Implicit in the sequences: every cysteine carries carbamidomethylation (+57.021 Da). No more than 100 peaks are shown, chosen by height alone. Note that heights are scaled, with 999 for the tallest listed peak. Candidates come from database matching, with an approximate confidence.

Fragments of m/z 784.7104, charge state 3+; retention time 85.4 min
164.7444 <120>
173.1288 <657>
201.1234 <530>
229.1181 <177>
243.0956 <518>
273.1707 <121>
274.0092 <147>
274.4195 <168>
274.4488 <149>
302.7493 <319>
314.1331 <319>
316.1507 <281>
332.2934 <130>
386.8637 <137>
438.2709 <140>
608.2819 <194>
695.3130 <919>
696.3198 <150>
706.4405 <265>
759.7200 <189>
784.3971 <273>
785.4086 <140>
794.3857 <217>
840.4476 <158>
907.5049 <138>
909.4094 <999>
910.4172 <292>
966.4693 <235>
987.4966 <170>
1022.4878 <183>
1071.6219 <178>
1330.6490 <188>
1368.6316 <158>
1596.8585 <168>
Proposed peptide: LPLNIECFLDDIDVSSSMQR - 0.90
Modified residues: only the fixed ones
Formula: C100H162N26O35S2
Calculated mass: 2351.1137 Da
Organism: Drosophila melanogaster
Observed mass: 2351.109 Da
Order not shown by the fragments: L1-N4, I5-F8, L9-D11, S16-R20
Labelled peaks: y5 = 608.2819, y6 = 695.3130, y7 = 794.3857, y8 = 909.4094, y9 = 1022.4878, b4 = 438.2709, b8 = 987.4966, y6+i = 696.3198, y8+i = 910.4172

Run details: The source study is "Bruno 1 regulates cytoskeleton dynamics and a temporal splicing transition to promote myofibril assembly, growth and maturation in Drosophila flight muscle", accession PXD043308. The sample analysed here came from Drosophila melanogaster. Sample details: material: flight muscle. The proteins were cleaved with trypsin. The measurements used Q Exactive HF as the mass spectrometer and HCD for fragmentation.